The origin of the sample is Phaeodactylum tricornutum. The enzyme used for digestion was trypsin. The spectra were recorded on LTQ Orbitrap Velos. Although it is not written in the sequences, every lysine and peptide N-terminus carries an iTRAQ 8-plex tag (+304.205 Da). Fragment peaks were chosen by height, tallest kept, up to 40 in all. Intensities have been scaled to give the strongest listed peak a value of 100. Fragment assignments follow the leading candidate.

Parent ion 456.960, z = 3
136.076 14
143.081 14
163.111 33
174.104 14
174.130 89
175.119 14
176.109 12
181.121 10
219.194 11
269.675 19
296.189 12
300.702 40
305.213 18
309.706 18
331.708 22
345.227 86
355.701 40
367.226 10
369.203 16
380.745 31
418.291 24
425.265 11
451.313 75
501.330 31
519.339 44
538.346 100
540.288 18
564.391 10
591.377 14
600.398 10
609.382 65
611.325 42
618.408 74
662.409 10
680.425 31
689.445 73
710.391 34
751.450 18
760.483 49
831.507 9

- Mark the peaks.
  451.313 [y1 +K], 538.346 [y2 +S], 269.675 [y2^2+], 609.382 [y3 +A], 680.425 [y4 +A], 751.450 [y5 +A], 418.291 [b1 +I], 519.339 [b2 +T], 618.408 [b3 +V], 689.445 [b4 +A], 760.483 [b5 +A], 831.507 [b6 +A], 591.377 [y3-H2O], 296.189 [y3-H2O^2+], 662.409 [y4-H2O], 331.708 [y4-H2O^2+], 367.226 [y5-H2O^2+], 501.330 [b2-H2O], 600.398 [b3-H2O], 143.081 [int. AA]

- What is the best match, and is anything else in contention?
  ITVAAASK (99%)